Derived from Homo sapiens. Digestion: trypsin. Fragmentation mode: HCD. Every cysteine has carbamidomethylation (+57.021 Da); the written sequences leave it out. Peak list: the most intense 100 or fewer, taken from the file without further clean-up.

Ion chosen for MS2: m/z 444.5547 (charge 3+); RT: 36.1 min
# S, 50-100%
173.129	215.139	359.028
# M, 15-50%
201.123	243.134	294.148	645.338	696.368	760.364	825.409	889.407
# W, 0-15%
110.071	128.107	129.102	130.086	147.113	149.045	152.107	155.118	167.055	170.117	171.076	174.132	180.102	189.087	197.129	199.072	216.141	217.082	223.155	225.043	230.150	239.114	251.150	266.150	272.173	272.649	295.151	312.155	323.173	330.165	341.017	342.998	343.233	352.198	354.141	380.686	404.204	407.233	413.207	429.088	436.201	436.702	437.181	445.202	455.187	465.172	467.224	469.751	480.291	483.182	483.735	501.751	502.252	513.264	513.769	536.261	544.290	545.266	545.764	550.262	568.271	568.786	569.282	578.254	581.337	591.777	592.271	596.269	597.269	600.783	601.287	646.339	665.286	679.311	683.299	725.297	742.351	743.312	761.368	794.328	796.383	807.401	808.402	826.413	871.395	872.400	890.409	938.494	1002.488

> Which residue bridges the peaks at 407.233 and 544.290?
With a residue mass of 137.059, histidine (H) matches the gap of 137.057.

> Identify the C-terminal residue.
Lysine, written K.

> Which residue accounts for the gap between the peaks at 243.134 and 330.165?
A residue mass of 87.032, that of serine (S), matches the observed gap of 87.031.

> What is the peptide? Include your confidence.
LESLEDTHIM(ox)K (0.99)

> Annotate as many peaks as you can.
y1 147.113
y2 294.148
y3 407.233
y4 544.290
y4²⁺ 272.649
y5 645.338
y5²⁺ 323.173
y6 760.364
y6²⁺ 380.686
y7 889.407
y8 1002.488
y8²⁺ 501.751
y9²⁺ 545.266
b2 243.134
b3 330.165
y1-H2O 129.102
y1-NH3 130.086
y2-CH4SO 230.150
y3-CH4SO 343.233
y4-CH4SO 480.291
y5-CH4SO 581.337
y6-CH4SO 696.368
y6-H2O 742.351
y7-CH4SO 825.409
y7-H2O 871.395
y7-H2O²⁺ 436.201
y8-CH4SO 938.494
y8-CH4SO²⁺ 469.751
y9-CH4SO²⁺ 513.264
y9-H2O²⁺ 536.261
y10-H2O²⁺ 600.783
b3-H2O 312.155
a2 215.139
int. THI 352.198
int. DTH 354.141
int. DTHI 467.224
int. EDTH 483.182
H immonium 110.071
a2 isotope 216.141
y2 isotope 295.151
y7-H2O²⁺ isotope 436.702
y8²⁺ isotope 502.252
y9-CH4SO²⁺ isotope 513.769
y9²⁺ isotope 545.764
y10-H2O²⁺ isotope 601.287
y5 isotope 646.339
y6 isotope 761.368
y7-CH4SO isotope 826.413
y7-H2O isotope 872.400
y7 isotope 890.409

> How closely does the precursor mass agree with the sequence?
The mass error is -1.2 ppm, as the calculated m/z is 444.5552.

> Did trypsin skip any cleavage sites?
None present.

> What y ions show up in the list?
y1, y2, y3, y4, y5, y6, y7, y8 and y9.

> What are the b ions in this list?
b2 and b3.